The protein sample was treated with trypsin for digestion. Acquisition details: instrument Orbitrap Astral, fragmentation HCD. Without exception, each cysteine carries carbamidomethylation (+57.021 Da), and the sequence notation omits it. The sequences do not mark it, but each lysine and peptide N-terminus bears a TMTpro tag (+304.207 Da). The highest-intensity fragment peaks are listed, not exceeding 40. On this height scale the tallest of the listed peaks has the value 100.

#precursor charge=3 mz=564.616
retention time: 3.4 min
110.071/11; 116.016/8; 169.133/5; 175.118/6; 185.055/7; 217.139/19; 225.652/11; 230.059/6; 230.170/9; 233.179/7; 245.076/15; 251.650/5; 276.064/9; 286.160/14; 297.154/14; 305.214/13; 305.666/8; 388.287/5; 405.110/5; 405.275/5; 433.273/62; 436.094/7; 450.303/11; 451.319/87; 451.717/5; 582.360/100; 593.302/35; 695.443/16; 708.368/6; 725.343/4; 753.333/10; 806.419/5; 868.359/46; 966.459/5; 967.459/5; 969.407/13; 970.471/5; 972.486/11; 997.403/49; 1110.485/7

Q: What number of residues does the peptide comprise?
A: A total of 8 residues.

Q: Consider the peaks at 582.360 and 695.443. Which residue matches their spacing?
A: The residue mass of leucine or isoleucine (L/I) is 113.084, which matches the gap of 113.083.

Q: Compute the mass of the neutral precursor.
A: With 1.00728 as the proton mass, (m/z − 1.00728) × 3 = 1690.826 Da.

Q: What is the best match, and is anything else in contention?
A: QCCDEIMK - 99%

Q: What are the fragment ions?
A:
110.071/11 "?"; 116.016/8 "?"; 169.133/5 "?"; 175.118/6 "?"; 185.055/7 "?"; 217.139/19 "?"; 225.652/11 "?"; 230.059/6 "?"; 230.170/9 "?"; 233.179/7 "?"; 245.076/15 "DE internal"; 251.650/5 "?"; 276.064/9 "CD internal"; 286.160/14 "?"; 297.154/14 "?"; 305.214/13 "intact tag"; 305.666/8 "?"; 388.287/5 "?"; 405.110/5 "CDE internal"; 405.275/5 "a1"; 433.273/62 "b1"; 436.094/7 "CCD internal"; 450.303/11 "?"; 451.319/87 "y1"; 451.717/5 "?"; 582.360/100 "y2"; 593.302/35 "b2"; 695.443/16 "y3"; 708.368/6 "?"; 725.343/4 "a3"; 753.333/10 "b3"; 806.419/5 "?"; 868.359/46 "b4"; 966.459/5 "?"; 967.459/5 "?"; 969.407/13 "a5"; 970.471/5 "?"; 972.486/11 "?"; 997.403/49 "b5"; 1110.485/7 "b6"

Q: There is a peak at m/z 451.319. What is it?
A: The peak at m/z 451.319 belongs to y1, i.e. the last residue (K), charge 1+.

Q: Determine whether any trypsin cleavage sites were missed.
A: No missed cleavages.